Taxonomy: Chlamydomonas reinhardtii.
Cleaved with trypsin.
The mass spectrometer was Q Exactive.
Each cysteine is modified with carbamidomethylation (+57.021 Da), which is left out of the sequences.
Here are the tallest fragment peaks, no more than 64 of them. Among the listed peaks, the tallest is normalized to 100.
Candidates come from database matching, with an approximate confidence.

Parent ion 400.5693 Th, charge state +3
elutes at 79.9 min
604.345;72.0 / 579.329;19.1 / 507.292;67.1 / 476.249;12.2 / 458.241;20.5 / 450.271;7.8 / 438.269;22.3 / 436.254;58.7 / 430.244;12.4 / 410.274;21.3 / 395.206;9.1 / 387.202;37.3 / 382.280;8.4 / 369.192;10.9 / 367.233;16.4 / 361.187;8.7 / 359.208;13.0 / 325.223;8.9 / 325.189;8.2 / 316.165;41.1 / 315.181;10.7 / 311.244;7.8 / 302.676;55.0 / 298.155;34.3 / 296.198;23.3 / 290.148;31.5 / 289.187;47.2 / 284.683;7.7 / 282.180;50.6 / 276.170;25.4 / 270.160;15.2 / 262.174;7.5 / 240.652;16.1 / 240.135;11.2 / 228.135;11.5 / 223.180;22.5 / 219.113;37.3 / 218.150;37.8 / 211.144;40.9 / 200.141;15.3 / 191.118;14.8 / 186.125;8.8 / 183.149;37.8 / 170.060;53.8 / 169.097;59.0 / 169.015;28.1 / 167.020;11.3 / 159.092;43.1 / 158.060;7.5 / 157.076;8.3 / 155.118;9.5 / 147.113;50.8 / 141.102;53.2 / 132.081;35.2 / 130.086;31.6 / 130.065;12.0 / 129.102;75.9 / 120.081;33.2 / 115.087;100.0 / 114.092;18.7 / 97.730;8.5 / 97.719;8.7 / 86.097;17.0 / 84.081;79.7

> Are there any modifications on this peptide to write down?
No, nothing to report.

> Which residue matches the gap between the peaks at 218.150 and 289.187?
Delta = 71.037; match: alanine (A) (residue mass 71.037).

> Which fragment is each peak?
147.113 [y_1] | 218.150 [y_2] | 289.187 [y_3] | 436.254 [y_4] | 507.292 [y_5] | 604.345 [y_6] | 302.676 [y_6^2+] | 315.181 [b_2] | 129.102 [y_1-H2O] | 130.086 [y_1-NH3] | 200.141 [y_2-H2O] | 298.155 [b_2-NH3] | 395.206 [b_3-NH3] | 579.329 [b_5-NH3] | 240.135 [int. APA] | 282.180 [int. PLA] | 290.148 [int. AFA] | 316.165 [int. PAF] | 361.187 [int. AFAA] | 387.202 [int. APAF] | 410.274 [int. KPLA] | 450.271 [int. PLAPA] | 458.241 [int. PAFAA] | 84.081 [immonium K-NH3] | 86.097 [immonium L/I] | 120.081 [immonium F] | 159.092 [immonium W]

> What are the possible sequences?
WKPLAPAFAAK
Certainty: 99%

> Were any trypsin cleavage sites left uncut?
No.

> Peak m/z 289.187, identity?
m/z 289.187 corresponds to y_3, i.e. the last 3 residues (AAK), charge 1+.

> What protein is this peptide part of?
Uncharacterized protein (CHLRE_07g345850v5, A0A2K3DKX8), residues 79 to 89.

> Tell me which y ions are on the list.
y1, y2, y3, y4, y5 and y6.